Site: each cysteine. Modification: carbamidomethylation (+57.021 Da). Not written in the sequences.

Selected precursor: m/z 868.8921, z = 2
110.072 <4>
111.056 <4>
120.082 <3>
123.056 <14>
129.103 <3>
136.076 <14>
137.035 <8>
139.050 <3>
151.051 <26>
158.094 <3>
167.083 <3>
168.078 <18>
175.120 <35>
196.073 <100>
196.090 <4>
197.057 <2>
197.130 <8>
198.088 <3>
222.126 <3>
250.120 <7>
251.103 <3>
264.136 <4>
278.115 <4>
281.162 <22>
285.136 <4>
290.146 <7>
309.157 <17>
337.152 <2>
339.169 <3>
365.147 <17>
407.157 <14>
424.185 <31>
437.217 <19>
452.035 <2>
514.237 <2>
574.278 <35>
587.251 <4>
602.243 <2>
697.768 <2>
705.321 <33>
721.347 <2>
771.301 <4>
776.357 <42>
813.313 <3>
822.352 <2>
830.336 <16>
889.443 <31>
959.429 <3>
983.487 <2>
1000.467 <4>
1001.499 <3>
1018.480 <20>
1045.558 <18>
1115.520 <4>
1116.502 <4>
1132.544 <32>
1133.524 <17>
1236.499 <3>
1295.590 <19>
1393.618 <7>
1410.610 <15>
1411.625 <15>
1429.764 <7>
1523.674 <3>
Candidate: [Acetyl]-NGLDYNELAMHFDR
Match probability: 0.99
Mods: acetylation on the N-terminus
Calculated monoisotopic mass: 1735.7624 Da
Precursor mass error: +4.2 ppm
Protein match: TBC1 domain family member 25 (TBC1D25, Q3MII6)
Position in protein: 636-649
Precursor neutral mass: 1735.770 Da
Stretches of unproven order: N1-L3
Fragment annotation: Imm-H = 110.072; Imm-F = 120.082; Imm-Y = 136.076; y(1)-NH3 = 158.094; y(1) = 175.120; b(2)-H2O = 196.073; b(2)-NH3 = 197.057; internal YN-CO = 250.120; internal YN = 278.115; internal HF = 285.136; y(2) = 290.146; b(3)-H2O = 309.157; internal YNE = 407.157; b(4)-H2O = 424.185; y(3) = 437.217; y(4) = 574.278; b(5)-H2O = 587.251; y(5) = 705.321; y(6) = 776.357; b(7)-H2O = 830.336; y(7) = 889.443; y(8)-H2O = 1000.467; y(8) = 1018.480; y(9)-NH3 = 1115.520; y(9) = 1132.544; y(10) = 1295.590; y(11) = 1410.610; y(11) iso1 = 1411.625

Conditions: Material from Homo sapiens was analysed. Protease: trypsin. The method of fragmentation was HCD.